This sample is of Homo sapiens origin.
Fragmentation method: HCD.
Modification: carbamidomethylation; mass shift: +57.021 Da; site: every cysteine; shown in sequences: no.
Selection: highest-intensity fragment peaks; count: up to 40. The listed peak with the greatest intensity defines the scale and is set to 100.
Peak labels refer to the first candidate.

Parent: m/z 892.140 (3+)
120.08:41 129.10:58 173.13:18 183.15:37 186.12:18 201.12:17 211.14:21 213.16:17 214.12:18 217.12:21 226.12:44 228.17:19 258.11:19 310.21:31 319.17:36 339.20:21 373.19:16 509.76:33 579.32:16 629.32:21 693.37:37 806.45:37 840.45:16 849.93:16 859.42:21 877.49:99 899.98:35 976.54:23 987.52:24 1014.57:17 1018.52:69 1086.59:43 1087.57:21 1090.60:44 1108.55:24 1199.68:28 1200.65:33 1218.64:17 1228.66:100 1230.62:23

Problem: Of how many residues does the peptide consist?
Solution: 24 residues.

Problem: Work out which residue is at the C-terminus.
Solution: Residue: arginine (R).

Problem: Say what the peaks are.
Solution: 319.17 is y3 +GSR | 579.32 is y5 +FI | 693.37 is y6 +N | 806.45 is y7 +L | 877.49 is y8 +A | 976.54 is y9 +V | 1090.60 is y10 +N | 1218.64 is y11 +Q | 228.17 is b2 +VK | 840.45 is b8 | 987.52 is b9 +F | 1086.59 is b10 +V | 1199.68 is b11 +I | 849.93 is b15++ | 1200.65 is y11-H2O | 211.14 is b2-NH3 | 173.13 is internal SL-CO | 186.12 is internal NV-CO | 201.12 is internal SL | 213.16 is internal VI | 214.12 is internal NV | 258.11 is internal QE | 120.08 is imm. F

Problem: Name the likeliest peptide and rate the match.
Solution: VKPSLDEAFVIQEQNVALNFIGSR
Conf.: probable

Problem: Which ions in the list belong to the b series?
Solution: b2, b8, b9, b10, b11 and b15.

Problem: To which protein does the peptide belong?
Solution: DNA-directed RNA polymerase II subunit RPB2 (POLR2B, P30876), residues 301 to 324.

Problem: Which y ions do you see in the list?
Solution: y3, y5, y6, y7, y8, y9, y10 and y11.

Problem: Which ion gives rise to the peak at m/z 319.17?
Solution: Peak at m/z 319.17, assigned y3: the last 3 residues (GSR), charge 1+.